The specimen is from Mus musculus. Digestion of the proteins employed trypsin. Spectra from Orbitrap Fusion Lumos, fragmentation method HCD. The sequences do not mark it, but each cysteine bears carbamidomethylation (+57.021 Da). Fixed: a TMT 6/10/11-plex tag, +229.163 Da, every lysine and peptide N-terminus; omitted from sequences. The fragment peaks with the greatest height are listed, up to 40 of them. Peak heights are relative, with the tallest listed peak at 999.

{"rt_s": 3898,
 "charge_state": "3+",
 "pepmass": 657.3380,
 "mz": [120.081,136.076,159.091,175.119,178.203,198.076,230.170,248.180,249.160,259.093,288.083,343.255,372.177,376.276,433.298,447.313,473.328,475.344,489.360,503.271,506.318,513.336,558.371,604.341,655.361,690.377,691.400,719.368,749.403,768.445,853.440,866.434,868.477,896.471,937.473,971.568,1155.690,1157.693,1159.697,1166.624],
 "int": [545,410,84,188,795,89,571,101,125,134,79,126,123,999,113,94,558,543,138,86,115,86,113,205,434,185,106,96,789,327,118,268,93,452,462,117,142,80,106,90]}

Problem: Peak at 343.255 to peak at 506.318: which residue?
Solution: The difference is 163.063, which corresponds to tyrosine (Y), residue mass 163.063.

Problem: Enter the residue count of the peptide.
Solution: Its length is 15 residues.

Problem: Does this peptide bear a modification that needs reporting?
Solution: None.

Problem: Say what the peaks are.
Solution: 120.08 imm. F, 136.08 imm. Y, 175.12 y1, 230.17 intact tag, 343.26 b1, 506.32 b2, 604.34 y6, 719.37 y7, 749.40 b4, 866.43 y8, 868.48 a5, 896.47 b5, 937.47 y9

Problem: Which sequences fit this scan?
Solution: LYQDFHAFDLSGATR, 99%

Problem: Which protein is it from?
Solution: Integrator complex assembly factor WDR73 (Wdr73, Q9CWR1), residues 14 to 28.

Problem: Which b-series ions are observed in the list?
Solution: b1, b2, b4 and b5.

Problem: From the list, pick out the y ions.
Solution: y1, y6, y7, y8 and y9.

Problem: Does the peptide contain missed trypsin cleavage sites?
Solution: Count: 0.